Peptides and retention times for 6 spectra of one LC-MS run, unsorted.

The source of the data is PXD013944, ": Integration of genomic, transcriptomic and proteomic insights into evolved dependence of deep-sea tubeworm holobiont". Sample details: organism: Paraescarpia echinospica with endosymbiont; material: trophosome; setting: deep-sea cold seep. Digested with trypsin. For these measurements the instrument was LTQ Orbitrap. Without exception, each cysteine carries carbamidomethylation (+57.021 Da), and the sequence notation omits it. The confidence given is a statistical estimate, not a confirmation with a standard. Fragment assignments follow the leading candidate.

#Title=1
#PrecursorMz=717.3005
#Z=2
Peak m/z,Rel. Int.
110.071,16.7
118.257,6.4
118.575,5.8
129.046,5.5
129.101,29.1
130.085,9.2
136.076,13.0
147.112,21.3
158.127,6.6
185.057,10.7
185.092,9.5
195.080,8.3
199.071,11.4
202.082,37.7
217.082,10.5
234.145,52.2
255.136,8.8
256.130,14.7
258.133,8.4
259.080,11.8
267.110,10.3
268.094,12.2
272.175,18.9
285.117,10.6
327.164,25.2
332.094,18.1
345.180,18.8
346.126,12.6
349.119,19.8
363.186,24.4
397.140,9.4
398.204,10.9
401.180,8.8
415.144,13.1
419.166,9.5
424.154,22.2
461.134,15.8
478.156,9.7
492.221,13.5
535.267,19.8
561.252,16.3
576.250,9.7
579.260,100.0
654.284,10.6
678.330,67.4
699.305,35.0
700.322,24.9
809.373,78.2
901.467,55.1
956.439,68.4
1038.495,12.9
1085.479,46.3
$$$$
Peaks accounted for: y1+ (147.112), y2+ (234.145), y3+ (363.186), y5+ (579.260), y6+ (678.330), y7+ (809.373), y8+ (956.439), y9+ (1085.479), b2+ (202.082), b3+ (349.119), b4+ (478.156), y1-H2O+ (129.101), y1-NH3+ (130.085), y3-H2O+ (345.180), y5-H2O+ (561.252), b2-NH3+ (185.057), b3-CH4SO+ (285.117), b3-NH3+ (332.094), b4-NH3+ (461.134), internal SE-H2O (199.071), internal SE (217.082), internal SEE (346.126), internal M[+15.9949]EF (424.154)
Interpretation: SNM[+15.9949]EFMVSEESK (99%)
Retention time: 29.6 min

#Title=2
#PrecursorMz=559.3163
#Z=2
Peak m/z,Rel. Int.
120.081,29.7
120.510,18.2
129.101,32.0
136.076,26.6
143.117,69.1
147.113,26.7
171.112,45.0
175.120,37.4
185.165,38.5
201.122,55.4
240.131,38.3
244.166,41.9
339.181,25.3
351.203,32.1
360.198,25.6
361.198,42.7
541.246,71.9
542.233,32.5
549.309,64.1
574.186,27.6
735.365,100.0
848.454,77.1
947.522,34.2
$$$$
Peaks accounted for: y1+ (147.113), y3+ (351.203), y5+ (549.309), y7+ (735.365), y8+ (848.454), y9+ (947.522), b2+ (171.112), y1-H2O+ (129.101), a2+ (143.117), Imm-F (120.081)
Interpretation: GIVIGEPTFGK (99%)
Retention time: 50.8 min

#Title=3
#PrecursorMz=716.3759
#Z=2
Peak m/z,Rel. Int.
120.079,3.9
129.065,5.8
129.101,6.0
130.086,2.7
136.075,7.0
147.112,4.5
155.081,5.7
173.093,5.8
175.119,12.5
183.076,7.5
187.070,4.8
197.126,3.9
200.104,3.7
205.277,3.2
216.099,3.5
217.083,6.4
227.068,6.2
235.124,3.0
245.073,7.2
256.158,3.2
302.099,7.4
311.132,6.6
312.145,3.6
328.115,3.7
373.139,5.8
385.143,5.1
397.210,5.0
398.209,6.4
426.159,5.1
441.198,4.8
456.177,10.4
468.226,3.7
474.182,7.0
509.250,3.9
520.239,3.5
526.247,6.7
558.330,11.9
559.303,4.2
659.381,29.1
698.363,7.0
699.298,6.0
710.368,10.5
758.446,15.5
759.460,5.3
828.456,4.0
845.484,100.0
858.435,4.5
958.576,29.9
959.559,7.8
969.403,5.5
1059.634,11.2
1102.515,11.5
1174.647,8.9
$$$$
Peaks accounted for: y1+ (175.119), y5+ (558.330), y6+ (659.381), y7+ (758.446), y8+ (845.484), y9+ (958.576), y10+ (1059.634), y11+ (1174.647), b2+ (129.065), b4+ (373.139), b5+ (474.182), y8-NH3+ (828.456), b5-H2O+ (456.177), internal GE (187.070), internal DT (217.083), internal GED (302.099)
Interpretation: AGEDTISVTGNVLR (99%)
Retention time: 47.5 min

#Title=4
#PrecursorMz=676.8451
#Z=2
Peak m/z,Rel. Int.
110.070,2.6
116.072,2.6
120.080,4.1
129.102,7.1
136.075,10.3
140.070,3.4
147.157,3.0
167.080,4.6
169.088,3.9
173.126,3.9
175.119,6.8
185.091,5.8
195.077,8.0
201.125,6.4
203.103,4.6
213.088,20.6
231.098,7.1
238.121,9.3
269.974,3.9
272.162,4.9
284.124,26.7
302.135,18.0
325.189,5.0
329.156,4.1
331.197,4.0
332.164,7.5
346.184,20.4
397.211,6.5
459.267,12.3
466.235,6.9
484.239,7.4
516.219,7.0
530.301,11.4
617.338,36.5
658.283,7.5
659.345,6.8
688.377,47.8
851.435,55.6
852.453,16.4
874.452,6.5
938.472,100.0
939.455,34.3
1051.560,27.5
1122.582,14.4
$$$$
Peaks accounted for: y1+ (175.119), y4+ (346.184), y5+ (459.267), y6+ (530.301), y7+ (617.338), y8+ (688.377), y9+ (851.435), y10+ (938.472), y11+ (1051.560), y12+ (1122.582), b2+ (231.098), b3+ (302.135), y4-NH3+ (329.156), b2-H2O+ (213.088), b3-H2O+ (284.124), b4-H2O+ (397.211), b5-H2O+ (484.239), a2+ (203.103), internal LS (201.125), internal ALS (272.162), Imm-Y (136.075)
Interpretation: ETALSYASAIGGGR (99%)
Retention time: 50.9 min

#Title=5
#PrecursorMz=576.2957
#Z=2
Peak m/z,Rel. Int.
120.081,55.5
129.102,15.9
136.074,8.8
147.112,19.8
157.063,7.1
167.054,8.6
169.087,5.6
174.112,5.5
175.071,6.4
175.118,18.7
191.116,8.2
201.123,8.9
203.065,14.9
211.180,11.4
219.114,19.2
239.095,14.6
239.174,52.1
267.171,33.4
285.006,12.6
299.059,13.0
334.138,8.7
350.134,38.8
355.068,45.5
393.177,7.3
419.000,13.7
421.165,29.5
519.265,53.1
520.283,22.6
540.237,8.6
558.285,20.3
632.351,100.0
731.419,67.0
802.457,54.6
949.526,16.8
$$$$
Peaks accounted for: y1+ (175.118), y4+ (519.265), y5+ (632.351), y6+ (731.419), y7+ (802.457), y8+ (949.526), b2+ (203.065), b3+ (350.134), b4+ (421.165), a2+ (175.071), a4+ (393.177), internal FA-CO (191.116), internal FA (219.114), internal DFA (334.138), Imm-F (120.081)
Interpretation: SDFAVIGTWR (99%)
Retention time: 64.2 min

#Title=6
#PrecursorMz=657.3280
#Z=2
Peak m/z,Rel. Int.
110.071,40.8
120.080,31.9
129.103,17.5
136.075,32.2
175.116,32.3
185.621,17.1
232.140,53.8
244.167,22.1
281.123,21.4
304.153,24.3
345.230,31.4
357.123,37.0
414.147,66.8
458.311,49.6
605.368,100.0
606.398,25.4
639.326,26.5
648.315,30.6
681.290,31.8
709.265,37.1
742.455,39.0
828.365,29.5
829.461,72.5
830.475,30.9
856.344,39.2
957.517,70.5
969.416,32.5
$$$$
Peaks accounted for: y1+ (175.116), y2+ (232.140), y3+ (345.230), y4+ (458.311), y5+ (605.368), y7+ (829.461), y9+ (957.517), b3+ (357.123), b4+ (414.147), b7+ (709.265), b8+ (856.344), b9+ (969.416), prec-H2O++ (648.315), Imm-H (110.071), Imm-F (120.080)
Interpretation: [-17.0265]-QNMGASHFIIGR (90%)
Retention time: 52.0 min